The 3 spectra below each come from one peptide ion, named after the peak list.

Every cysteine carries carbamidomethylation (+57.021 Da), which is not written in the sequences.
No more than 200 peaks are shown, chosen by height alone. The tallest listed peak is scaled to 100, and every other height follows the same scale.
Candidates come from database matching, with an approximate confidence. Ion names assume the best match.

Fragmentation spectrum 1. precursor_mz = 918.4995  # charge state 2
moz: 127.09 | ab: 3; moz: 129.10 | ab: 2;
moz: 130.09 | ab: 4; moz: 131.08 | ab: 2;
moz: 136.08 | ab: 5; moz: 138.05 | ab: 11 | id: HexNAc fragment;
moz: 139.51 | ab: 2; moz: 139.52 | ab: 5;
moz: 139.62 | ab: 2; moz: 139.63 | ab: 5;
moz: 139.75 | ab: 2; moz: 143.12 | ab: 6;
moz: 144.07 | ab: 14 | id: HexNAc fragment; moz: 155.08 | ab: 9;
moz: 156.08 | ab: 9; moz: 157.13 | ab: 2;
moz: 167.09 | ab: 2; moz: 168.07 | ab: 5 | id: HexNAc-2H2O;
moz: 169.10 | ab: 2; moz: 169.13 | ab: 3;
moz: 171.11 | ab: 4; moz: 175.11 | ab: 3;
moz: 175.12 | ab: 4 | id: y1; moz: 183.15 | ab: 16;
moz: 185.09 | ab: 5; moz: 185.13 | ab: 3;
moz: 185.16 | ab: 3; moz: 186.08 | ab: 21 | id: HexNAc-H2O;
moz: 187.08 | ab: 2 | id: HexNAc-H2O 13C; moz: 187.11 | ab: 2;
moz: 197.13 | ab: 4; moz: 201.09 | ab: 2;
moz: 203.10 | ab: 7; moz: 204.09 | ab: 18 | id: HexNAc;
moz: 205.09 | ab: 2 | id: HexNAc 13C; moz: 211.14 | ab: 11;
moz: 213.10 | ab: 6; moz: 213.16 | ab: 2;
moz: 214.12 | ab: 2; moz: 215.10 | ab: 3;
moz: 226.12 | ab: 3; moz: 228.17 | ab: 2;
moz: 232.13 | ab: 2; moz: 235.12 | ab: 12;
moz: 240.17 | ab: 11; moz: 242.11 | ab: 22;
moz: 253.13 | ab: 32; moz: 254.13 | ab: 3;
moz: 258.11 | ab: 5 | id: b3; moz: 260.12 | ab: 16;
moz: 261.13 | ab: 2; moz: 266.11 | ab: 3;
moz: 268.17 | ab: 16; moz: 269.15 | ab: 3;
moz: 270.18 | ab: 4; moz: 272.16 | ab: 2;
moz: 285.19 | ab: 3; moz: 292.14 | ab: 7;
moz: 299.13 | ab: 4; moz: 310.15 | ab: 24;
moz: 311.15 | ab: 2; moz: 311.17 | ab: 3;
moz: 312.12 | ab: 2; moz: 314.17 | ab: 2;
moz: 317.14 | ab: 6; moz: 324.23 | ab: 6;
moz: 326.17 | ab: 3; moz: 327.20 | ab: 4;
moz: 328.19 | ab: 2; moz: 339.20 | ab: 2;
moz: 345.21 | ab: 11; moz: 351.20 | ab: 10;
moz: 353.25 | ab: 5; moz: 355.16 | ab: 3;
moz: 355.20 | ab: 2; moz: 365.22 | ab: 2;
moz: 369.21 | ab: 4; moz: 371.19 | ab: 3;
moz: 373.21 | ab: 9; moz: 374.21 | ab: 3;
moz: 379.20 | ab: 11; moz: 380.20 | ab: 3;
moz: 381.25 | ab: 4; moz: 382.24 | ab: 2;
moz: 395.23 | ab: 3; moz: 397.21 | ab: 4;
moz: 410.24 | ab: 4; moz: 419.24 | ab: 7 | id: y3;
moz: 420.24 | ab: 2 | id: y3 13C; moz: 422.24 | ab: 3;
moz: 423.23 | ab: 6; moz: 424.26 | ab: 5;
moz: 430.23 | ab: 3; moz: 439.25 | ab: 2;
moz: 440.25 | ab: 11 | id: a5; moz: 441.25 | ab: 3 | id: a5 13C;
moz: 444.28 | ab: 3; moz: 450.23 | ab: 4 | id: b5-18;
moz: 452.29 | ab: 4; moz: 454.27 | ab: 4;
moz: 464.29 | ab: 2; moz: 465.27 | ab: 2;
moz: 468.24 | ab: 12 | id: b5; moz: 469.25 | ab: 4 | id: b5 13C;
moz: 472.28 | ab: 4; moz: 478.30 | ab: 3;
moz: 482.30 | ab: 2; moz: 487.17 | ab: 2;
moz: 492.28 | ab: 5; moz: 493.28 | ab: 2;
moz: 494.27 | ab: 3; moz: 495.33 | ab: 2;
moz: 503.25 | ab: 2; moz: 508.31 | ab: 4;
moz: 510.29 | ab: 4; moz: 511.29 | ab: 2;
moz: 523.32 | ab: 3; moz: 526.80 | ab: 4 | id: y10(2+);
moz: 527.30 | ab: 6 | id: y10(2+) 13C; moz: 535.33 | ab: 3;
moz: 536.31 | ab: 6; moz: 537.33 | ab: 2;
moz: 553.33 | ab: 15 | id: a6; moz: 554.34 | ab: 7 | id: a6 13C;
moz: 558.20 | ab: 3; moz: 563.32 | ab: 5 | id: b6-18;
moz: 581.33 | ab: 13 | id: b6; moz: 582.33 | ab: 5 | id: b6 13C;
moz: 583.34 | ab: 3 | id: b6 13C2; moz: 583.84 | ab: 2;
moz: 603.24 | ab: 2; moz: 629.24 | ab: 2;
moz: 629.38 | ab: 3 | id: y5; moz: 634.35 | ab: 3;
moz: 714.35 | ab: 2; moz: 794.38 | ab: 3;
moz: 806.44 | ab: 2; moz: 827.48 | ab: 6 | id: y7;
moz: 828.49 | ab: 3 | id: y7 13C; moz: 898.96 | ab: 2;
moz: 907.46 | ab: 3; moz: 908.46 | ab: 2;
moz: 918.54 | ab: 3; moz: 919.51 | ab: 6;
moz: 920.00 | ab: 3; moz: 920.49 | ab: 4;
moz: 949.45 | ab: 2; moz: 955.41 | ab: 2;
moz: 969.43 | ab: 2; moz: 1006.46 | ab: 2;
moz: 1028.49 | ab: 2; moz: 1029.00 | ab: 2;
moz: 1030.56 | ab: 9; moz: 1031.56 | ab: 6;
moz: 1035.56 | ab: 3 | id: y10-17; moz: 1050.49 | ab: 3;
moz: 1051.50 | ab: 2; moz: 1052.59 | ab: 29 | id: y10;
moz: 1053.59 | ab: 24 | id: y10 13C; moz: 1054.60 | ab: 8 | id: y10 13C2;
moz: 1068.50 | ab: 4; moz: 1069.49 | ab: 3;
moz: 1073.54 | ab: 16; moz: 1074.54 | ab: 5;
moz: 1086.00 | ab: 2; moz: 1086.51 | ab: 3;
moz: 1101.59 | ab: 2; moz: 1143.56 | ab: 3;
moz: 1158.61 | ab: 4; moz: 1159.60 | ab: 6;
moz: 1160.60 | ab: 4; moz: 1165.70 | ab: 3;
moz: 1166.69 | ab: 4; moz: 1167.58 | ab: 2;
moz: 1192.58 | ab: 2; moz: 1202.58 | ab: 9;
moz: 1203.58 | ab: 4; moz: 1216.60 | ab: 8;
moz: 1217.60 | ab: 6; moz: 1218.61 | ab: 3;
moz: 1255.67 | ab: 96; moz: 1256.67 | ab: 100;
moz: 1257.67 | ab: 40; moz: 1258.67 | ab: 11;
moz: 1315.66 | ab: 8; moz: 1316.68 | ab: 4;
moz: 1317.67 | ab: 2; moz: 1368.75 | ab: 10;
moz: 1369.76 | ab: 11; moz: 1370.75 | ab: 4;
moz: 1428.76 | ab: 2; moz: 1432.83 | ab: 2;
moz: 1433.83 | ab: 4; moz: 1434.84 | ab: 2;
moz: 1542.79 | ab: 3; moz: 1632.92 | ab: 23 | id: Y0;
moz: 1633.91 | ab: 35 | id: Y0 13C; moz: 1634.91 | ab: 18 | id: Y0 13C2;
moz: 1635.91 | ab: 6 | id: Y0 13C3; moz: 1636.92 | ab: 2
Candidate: AEGPILPGAPT[Glycan:O-HexNAc1]PIPFR
Probability: 0.90
Competing matches: nothing close
Formula: C85H134N20O25
Error: +0.8 ppm
Cleavages seen: 7 of 15
Protein: Endocuticle structural glycoprotein Abd-9 (Abd-9, A0A222NTC4)
Residues: 126-141

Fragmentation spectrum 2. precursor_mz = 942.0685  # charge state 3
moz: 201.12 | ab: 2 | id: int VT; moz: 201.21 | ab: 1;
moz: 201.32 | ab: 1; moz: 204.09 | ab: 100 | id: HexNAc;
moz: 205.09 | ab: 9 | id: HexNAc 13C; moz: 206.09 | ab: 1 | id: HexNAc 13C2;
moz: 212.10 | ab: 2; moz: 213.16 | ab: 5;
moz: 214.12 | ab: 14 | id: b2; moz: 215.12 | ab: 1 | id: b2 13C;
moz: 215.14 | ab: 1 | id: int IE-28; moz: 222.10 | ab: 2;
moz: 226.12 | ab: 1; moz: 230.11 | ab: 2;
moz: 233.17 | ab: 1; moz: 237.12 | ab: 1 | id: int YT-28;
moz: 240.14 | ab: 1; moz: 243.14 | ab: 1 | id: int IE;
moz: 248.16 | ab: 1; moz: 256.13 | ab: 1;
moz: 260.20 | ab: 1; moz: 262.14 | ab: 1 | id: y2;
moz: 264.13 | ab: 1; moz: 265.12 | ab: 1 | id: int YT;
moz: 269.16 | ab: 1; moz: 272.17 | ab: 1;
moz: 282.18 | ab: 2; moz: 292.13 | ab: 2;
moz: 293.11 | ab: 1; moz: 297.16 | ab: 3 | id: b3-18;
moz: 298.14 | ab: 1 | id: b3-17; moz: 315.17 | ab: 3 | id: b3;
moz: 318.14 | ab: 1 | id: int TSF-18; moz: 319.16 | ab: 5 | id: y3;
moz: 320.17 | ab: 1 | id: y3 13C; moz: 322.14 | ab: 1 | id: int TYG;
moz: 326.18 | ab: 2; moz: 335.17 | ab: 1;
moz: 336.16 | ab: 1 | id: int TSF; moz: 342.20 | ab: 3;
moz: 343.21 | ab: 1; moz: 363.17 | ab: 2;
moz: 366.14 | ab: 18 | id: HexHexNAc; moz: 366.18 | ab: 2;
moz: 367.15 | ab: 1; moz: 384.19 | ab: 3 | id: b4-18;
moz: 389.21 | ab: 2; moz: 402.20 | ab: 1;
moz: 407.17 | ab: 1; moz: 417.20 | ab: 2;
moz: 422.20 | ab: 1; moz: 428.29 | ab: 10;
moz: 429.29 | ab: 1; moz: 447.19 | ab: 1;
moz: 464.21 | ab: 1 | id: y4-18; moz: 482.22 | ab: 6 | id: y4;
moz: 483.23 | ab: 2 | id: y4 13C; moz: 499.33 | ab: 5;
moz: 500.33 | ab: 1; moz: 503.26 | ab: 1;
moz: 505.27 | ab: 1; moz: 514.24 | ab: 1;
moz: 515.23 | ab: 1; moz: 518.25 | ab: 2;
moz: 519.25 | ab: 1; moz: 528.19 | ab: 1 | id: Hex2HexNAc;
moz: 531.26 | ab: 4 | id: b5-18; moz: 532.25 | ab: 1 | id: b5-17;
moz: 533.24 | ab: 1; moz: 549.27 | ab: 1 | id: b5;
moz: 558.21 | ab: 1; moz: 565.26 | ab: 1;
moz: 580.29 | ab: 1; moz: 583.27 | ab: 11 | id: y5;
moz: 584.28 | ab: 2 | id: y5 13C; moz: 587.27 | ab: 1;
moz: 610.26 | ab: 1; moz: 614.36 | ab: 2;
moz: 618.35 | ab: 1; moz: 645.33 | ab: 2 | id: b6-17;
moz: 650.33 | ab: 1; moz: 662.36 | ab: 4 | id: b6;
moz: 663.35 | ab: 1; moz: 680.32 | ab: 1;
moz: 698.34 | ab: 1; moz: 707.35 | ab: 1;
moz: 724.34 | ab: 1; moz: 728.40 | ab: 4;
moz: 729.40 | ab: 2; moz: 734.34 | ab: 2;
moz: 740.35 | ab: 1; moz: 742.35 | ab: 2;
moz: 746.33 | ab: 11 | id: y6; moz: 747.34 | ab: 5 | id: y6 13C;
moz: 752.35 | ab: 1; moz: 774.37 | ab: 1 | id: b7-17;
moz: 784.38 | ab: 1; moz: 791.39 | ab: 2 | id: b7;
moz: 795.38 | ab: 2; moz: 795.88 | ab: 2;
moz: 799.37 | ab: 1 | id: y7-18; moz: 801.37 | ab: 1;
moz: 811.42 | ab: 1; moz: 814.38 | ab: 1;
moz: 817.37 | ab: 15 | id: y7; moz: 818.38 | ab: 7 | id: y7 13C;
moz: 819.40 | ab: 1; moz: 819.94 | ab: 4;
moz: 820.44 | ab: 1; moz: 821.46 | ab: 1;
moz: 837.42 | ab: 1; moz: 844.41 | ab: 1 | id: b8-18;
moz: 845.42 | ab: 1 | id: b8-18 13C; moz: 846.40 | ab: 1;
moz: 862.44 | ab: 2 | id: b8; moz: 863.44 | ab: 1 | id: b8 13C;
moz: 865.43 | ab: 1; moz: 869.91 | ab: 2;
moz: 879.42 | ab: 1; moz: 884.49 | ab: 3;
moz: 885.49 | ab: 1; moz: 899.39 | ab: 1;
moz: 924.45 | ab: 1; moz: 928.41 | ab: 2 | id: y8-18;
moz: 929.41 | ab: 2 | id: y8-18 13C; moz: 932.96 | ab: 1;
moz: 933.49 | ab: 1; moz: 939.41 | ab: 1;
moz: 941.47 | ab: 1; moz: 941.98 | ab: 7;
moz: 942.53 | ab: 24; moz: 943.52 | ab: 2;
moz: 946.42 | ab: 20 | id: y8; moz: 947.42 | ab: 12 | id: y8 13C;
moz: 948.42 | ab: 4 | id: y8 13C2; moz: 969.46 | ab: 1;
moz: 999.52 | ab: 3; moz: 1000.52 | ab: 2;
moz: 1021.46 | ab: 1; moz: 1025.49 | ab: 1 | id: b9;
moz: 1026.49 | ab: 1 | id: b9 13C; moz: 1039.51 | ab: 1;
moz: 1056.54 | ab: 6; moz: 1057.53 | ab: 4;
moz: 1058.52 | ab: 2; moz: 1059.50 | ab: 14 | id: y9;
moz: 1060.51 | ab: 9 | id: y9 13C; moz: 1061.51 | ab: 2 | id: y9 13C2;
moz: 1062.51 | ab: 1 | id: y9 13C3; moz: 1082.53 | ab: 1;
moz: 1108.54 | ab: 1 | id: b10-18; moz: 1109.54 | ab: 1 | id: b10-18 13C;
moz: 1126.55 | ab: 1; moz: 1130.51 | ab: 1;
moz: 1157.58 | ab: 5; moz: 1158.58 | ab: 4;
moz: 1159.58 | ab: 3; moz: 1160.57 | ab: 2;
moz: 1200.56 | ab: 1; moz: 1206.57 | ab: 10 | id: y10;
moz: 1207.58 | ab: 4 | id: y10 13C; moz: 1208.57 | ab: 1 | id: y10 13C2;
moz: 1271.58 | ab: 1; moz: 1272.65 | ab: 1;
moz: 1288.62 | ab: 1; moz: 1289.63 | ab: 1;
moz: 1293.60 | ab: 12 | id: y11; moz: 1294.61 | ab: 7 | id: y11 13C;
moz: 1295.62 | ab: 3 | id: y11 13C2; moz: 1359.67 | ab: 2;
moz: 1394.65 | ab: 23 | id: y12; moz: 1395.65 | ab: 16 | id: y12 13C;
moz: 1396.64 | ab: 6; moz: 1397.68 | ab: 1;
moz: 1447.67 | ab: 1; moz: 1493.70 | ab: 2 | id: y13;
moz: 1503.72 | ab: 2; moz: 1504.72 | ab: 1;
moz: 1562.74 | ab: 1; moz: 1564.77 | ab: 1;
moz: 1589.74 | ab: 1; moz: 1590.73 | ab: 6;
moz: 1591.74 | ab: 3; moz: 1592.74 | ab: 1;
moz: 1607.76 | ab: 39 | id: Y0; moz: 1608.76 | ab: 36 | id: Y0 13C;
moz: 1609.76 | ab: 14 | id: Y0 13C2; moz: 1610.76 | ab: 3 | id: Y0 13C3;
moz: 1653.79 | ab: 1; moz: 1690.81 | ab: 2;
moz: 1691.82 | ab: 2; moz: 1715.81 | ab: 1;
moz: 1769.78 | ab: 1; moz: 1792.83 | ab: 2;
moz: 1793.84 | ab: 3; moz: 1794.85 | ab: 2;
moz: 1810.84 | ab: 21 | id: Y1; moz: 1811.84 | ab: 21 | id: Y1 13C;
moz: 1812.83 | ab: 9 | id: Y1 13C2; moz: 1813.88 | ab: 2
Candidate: N[Glycan:HexNAc2Hex5]VTSFIEAYTYGDK
Probability: 0.90
Competing matches: nothing close
Formula: C119H182N18O60
Error: +3.3 ppm
Cleavages seen: 12 of 13
Protein: Vitellogenin B (A0A4Y5R7W2)
Residues: 1223-1236

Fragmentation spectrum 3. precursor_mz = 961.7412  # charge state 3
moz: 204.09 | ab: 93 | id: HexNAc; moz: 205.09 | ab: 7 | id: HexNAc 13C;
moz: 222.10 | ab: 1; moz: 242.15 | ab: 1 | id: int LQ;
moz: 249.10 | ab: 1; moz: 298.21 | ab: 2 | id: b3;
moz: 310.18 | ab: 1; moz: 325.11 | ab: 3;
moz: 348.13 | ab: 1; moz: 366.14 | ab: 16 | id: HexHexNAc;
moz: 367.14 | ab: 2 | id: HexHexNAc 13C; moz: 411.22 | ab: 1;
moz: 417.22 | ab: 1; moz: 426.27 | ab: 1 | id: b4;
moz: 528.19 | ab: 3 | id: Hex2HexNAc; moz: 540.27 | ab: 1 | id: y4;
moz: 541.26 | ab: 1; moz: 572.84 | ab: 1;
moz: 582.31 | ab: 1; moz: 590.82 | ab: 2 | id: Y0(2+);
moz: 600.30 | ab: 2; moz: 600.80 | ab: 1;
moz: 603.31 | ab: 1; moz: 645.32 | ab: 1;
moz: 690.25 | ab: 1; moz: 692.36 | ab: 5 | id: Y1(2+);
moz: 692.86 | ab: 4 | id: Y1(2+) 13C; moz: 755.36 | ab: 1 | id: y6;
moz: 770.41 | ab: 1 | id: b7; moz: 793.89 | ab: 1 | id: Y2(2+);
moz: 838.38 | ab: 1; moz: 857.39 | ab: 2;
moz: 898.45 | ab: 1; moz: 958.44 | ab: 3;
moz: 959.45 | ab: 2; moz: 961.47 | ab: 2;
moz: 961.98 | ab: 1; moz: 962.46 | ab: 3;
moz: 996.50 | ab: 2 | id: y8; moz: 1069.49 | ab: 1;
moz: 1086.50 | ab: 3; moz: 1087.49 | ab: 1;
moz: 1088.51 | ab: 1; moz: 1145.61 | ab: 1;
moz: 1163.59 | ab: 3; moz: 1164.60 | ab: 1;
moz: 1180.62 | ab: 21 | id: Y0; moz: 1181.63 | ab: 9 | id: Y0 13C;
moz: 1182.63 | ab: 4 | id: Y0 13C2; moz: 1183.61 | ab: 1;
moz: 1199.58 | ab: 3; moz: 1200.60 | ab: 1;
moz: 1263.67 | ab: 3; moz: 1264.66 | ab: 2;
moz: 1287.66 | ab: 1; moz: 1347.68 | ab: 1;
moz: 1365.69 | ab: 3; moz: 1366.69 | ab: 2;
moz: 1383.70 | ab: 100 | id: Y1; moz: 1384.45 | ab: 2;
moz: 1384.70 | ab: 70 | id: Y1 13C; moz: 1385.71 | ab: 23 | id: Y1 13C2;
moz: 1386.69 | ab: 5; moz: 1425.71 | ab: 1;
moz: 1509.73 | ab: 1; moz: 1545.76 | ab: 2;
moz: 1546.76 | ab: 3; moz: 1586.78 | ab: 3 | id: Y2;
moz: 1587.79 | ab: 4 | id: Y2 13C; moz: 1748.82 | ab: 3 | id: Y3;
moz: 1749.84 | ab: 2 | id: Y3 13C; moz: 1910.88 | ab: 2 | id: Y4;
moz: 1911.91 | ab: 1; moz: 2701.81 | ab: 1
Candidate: ALLQTN[Glycan:HexNAc2Hex8]ETYK
Probability: 0.90
Competing matches: nothing close
Formula: C116H191N15O68
Error: +2.4 ppm
Cleavages seen: 5 of 9
Protein: Vitellogenin A (VgA, A0A1L5LBJ0)
Residues: 1134-1143

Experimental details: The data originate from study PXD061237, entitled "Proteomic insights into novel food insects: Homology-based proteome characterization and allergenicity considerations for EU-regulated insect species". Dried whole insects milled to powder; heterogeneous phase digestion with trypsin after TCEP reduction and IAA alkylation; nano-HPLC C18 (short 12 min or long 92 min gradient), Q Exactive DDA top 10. Experimental condition: material: dried whole insect powder. Protease for the digest: trypsin. Tandem mass spectra were obtained on Q Exactive HF.